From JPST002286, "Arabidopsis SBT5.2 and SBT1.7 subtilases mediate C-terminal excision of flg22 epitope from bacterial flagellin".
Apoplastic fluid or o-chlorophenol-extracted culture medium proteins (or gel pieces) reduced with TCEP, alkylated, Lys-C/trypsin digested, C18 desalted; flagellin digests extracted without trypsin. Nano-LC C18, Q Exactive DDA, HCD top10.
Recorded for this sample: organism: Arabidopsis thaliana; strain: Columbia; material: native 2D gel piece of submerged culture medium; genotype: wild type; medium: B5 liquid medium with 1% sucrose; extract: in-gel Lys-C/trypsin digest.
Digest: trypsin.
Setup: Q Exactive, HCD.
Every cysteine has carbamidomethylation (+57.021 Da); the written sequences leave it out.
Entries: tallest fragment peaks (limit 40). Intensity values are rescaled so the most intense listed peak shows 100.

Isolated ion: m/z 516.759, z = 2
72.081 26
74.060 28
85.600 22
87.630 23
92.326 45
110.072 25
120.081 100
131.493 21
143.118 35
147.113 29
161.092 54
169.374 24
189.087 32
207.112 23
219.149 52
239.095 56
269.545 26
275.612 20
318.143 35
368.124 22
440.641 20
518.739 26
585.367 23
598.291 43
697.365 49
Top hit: TSFVQDAHK, probability 99%
PTMs: none; Elemental formula: C45H69N13O15; Calculated mass: 1031.5036 Da; Share of listed intensity explained: 49%; Bond coverage: 4 of 8; Observed mass: 1031.503 Da; Residues whose order the peaks leave open: T1-S2, Q5-H8
Identified fragments:
72.081  imm. V
74.060  a1
110.072  imm. H
120.081  imm. F
147.113  y1
161.092  a2
189.087  b2
318.143  b3-H2O
598.291  y5
697.365  y6